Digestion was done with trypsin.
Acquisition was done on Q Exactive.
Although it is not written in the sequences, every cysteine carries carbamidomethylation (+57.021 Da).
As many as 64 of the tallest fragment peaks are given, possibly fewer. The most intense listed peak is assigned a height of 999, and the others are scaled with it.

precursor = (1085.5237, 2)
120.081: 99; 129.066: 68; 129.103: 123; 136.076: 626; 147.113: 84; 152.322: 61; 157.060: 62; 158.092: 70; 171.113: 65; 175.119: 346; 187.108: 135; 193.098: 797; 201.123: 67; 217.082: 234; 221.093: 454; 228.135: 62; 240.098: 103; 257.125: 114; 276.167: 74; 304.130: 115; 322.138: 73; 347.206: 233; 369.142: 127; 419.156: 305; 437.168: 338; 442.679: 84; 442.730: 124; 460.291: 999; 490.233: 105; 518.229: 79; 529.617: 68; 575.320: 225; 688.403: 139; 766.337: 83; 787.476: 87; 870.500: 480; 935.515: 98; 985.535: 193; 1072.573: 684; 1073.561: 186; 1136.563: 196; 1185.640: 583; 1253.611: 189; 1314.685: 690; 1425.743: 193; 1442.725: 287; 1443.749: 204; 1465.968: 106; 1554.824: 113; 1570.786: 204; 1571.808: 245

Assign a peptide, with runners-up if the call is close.
GYTDVQQELSDM[Oxidation]VLDLATR - very high, 99%

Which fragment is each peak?
460.291 y4+; 193.098 a2+; 1072.573 y10-CH4SO+; 136.076 imm(Y); 221.093 b2+; 175.119 y1+; 437.168 b4+; 419.156 b4-H2O+; 217.082 int(TD); 347.206 y3+; 575.320 y5+; 1136.563 y10+; 985.535 y9-CH4SO+; 688.403 y6+; 304.130 b3-H2O+; 257.125 int(QQ); 787.476 y7+; 518.229 b5-H2O+; 276.167 y2+; 322.138 b3+; 158.092 y1-NH3+; 201.123 int(LS); 228.135 int(VQ)

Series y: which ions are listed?
y1, y2, y3, y4, y5, y6, y7 and y10.

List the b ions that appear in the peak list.
b2, b3 and b4.

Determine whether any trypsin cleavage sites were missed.
No site was missed.

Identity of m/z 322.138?
At m/z 322.138 the ion is b3+, which denotes the first 3 residues (GYT), charge 1+.